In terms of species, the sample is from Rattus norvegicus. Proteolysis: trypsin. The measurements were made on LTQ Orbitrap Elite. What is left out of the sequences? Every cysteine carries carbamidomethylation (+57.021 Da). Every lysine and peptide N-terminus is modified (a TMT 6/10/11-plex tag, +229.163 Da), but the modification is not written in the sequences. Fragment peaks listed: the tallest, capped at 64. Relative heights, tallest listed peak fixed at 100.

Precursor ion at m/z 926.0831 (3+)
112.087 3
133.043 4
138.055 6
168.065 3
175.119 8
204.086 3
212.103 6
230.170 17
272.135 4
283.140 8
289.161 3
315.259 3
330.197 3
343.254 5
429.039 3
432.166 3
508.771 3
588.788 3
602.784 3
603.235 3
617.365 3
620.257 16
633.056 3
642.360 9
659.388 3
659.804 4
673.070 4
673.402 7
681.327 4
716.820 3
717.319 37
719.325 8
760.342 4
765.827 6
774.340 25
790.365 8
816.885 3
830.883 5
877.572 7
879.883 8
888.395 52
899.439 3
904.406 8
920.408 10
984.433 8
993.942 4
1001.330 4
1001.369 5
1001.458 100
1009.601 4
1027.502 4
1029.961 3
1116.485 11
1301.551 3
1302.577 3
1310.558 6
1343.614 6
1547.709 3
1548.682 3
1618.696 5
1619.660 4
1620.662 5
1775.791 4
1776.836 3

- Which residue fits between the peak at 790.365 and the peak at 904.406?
  Taking the difference yields 114.041, in agreement with asparagine (N), residue mass 114.043.

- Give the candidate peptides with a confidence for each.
  LCRPCQCNDNIDPNAVGNCNR
How sure: confident, 99%

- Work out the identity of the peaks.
  1001.458 -> y9; 888.395 -> b12 2+; 717.319 -> b9 2+; 774.340 -> b10 2+; 230.170 -> intact tag; 620.257 -> y5; 1116.485 -> y10; 920.408 -> precursor-NH3 3+; 642.360 -> b3-NH3; 175.119 -> y1; 984.433 -> y9-NH3; 719.325 -> y6; 879.883 -> b12-NH3 2+; 790.365 -> y7; 283.140 -> PNA internal; 904.406 -> y8; 212.103 -> PN internal; 1343.614 -> y12; 765.827 -> b10-NH3 2+; 343.254 -> b1; 830.883 -> b11 2+; 1027.502 -> b6-NH3; 133.043 -> imm C(cam); 993.942 -> b14 2+; 272.135 -> y2-NH3; 659.804 -> b8 2+; 1775.791 -> b12; 659.388 -> b3; 315.259 -> a1; 603.235 -> y5-NH3; 432.166 -> y3-NH3; 899.439 -> b5-NH3; 602.784 -> b7 2+; 330.197 -> b3 2+; 289.161 -> y2; 112.087 -> imm R-NH3

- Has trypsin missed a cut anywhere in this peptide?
  Zero missed sites.

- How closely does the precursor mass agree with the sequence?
  Calculated m/z 926.0826 implies an error of +0.5 ppm.